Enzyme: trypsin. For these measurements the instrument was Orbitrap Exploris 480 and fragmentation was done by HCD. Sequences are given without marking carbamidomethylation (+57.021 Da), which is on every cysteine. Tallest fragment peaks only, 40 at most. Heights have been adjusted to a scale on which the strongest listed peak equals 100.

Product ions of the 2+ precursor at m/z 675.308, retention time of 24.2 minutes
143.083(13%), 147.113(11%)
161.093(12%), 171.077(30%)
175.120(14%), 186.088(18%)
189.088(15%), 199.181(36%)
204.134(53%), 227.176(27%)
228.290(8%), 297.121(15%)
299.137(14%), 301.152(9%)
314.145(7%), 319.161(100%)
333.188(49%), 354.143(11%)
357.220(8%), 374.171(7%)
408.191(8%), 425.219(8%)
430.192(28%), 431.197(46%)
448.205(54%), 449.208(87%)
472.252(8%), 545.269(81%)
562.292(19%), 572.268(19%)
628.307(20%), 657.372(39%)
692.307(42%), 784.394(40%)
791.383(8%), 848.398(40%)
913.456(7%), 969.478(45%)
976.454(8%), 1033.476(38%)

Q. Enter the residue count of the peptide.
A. Length: 13 residues.

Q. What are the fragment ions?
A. 175.120 is y1 | 333.188 is y3 | 545.269 is y5 | 692.307 is y6 | 791.383 is y7 | 848.398 is y8 | 976.454 is y9 | 1033.476 is y10 | 189.088 is b2 | 374.171 is b4 | 431.197 is y4-NH3 | 628.307 is y6-CH4SO | 784.394 is y8-CH4SO | 969.478 is y10-CH4SO | 572.268 is y11-H2O++ | 171.077 is b2-H2O | 299.137 is b3-H2O | 161.093 is a2 | 314.145 is internal QGQ

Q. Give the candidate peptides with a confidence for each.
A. STQGQGVM(ox)PDGTR, probability 99%

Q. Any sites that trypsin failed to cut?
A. No missed cleavages.